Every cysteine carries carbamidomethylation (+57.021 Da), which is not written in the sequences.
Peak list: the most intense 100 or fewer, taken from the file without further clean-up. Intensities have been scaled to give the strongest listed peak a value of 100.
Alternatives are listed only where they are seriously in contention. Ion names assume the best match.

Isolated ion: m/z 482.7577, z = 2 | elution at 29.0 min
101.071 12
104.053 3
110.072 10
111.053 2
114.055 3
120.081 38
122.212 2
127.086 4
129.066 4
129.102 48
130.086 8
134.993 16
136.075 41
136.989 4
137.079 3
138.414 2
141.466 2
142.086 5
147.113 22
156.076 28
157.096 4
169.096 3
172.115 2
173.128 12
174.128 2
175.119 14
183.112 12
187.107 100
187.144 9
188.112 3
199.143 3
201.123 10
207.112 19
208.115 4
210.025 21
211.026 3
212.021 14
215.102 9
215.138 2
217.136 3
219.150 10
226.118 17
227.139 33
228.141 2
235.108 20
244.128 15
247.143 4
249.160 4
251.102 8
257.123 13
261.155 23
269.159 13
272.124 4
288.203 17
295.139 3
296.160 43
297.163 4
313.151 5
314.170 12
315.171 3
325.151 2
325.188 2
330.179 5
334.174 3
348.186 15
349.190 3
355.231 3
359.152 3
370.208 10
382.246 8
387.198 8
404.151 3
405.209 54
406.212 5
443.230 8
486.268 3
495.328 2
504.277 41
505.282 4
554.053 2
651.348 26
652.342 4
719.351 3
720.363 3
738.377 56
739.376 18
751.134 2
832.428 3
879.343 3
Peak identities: y1 +K (147.11); y2 +N (261.16); y3 +S (348.19); y4 +G (405.21); y5 +V (504.28); y6 +F (651.35); y7 +S (738.38); b1 +(+42.01)-A (114.06); b2 +I (227.14); b3 +S (314.17); y1-H2O (129.10); y1-NH3 (130.09); y2-NH3 (244.13); y3-H2O (330.18); y4-H2O (387.20); y5-H2O (486.27); y7-H2O (720.36); b3-H2O (296.16); b4-H2O (443.23); a2 (199.14); int VG (157.10); int IS-CO (173.13); int IS-H2O (183.11); int IS (201.12); int SF-CO (207.11); int FV-CO (219.15); int SF (235.11); int FV (247.14); int SFV (334.17); imm. F (120.08); int SF-CO+i (208.12); b2+i (228.14); b3-H2O+i (297.16); b3+i (315.17); y3+i (349.19); y4+i (406.21); y5+i (505.28); y7+i (739.38)
Putative IDs:
* (+42.01)-AISFVGSNK (99%)
Molecular formula: C43H69N11O14 | Calculated monoisotopic mass: 963.5025 Da | Error: -1.8 ppm | Share of listed intensity explained: 57% | Protein: Methylmalonate-semialdehyde/malonate-semialdehyde dehydrogenase [acylating], mitochondrial (ALDH6A1, Q02252) | Protein positions: 256-264 | Protein's organism: Homo sapiens | Observed mass: 963.501 Da | Residues whose order the peaks leave open: none

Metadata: The material is from Homo sapiens. Experimental condition: run type: fraction series; material: post-mortem brain tissue; clinical group: dementia; fraction: ERLIC fraction 05. The proteins had been digested by trypsin. Fragmentation was carried out by HCD.